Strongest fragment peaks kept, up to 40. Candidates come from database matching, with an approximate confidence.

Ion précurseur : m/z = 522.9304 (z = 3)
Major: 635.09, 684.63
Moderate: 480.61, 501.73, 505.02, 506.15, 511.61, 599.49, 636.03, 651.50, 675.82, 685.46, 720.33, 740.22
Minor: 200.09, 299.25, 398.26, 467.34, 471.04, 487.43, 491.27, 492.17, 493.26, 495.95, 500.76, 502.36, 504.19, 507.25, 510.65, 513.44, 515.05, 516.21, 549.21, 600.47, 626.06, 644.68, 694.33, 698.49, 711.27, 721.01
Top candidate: AQVATATEPSHEPTK 99%
Explained intensity: 50% | Order taken from the database: A1-Q2, T5-A6, T7-P9, S10-K15
Peaks accounted for: 698.49 (y(6)), 513.44 (y(9)++ +TEP), 599.49 (y(11)++ +TA), 635.09 (y(12)++ +A), 684.63 (y(13)++ +V), 200.09 (b(2) +AQ), 299.25 (b(3) +V)

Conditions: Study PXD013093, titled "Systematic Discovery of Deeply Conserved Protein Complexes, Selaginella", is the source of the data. Organism(s): Selaginella moellendorffii. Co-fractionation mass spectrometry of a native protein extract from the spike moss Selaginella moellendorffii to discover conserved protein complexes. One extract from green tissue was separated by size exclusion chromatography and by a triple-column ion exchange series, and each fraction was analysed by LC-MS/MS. Peptides were produced with trypsin as the protease. Data were collected on Orbitrap Fusion Lumos. MS2 resolution: low (0.5 m/z tolerance).